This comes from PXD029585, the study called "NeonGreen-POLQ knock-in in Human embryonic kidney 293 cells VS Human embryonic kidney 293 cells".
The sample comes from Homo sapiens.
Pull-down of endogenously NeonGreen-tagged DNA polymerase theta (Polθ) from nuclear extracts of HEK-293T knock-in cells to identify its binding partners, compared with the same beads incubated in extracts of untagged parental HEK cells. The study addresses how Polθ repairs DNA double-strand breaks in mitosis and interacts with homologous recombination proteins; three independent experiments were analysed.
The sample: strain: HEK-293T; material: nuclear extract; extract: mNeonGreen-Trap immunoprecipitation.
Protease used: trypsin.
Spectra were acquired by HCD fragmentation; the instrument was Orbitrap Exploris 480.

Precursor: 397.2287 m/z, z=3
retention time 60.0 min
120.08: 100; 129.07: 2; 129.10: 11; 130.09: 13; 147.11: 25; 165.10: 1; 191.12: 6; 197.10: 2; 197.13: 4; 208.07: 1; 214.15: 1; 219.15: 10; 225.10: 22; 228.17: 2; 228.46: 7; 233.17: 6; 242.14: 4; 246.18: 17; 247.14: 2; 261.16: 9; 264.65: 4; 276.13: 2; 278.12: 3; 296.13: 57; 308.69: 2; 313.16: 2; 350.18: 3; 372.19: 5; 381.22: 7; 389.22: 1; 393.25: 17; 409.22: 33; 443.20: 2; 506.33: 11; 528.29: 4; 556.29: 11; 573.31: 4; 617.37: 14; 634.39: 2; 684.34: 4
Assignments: 147.11 y1; 246.18 y2; 393.25 y3; 197.13 y3^2; 506.33 y4; 634.39 y5; 225.10 b2; 296.13 b3; 409.22 b4; 556.29 b5; 684.34 b6; 129.10 y1-H2O; 130.09 y1-NH3; 228.17 y2-H2O; 617.37 y5-NH3; 278.12 b3-H2O; 197.10 a2; 381.22 a4; 528.29 a5; 219.15 internal FV-CO; 233.17 internal IF-CO; 247.14 internal FV; 261.16 internal IF; 276.13 internal FQ; 389.22 internal IFQ; 120.08 Imm-F
Candidate: SHAIFQIFVK 99%
PTMs: none; Chemical formula: C58H88N14O13; Calculated monoisotopic mass: 1188.6655 Da; Mass error: -1.1 ppm; Share of listed intensity explained: 90%; Bond coverage: 8 of 9; Source protein: Kinesin-like protein KIF18B (KIF18B, Q86Y91); Protein positions: 224-233; Taxon: Homo sapiens; Neutral mass: 1188.664 Da; Stretches of unproven order: S1-H2